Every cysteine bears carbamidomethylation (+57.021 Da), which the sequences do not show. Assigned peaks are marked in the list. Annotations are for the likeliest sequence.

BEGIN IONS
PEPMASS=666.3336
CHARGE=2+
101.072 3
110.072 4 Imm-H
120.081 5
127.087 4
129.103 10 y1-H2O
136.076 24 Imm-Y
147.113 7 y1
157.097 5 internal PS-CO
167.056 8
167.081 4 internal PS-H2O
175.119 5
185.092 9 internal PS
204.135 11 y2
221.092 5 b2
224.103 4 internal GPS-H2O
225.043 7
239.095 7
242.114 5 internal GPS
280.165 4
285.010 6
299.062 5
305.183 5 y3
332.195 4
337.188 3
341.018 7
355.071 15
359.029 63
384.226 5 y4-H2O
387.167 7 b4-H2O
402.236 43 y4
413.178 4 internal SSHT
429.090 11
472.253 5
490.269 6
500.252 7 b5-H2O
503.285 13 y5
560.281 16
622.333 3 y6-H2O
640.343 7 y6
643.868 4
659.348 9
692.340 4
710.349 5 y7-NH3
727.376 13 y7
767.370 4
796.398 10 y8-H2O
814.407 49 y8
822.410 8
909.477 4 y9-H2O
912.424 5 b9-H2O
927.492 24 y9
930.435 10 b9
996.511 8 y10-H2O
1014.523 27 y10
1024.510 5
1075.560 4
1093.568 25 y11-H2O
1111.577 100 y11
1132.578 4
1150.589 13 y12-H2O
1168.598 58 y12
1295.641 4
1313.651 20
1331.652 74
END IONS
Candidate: YGPSLSSHTPTGK
Conf.: 99%
Mods: none
Chemical formula: C58H90N16O20
Explained intensity: 62%
Neutral mass: 1330.653 Da

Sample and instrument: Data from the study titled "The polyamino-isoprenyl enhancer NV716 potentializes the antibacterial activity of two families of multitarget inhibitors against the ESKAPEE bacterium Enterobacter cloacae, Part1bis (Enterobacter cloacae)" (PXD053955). Sample organism: Enterobacter cloacae. Conditions of this sample: strain: ATCC 23355; material: cell lysate; extract: streptavidin enrichment of click-labelled proteins. Protease: trypsin. Spectra were acquired on Q Exactive Plus. Fragment peaks have been charge-reduced to 1+ wherever their charge could be determined.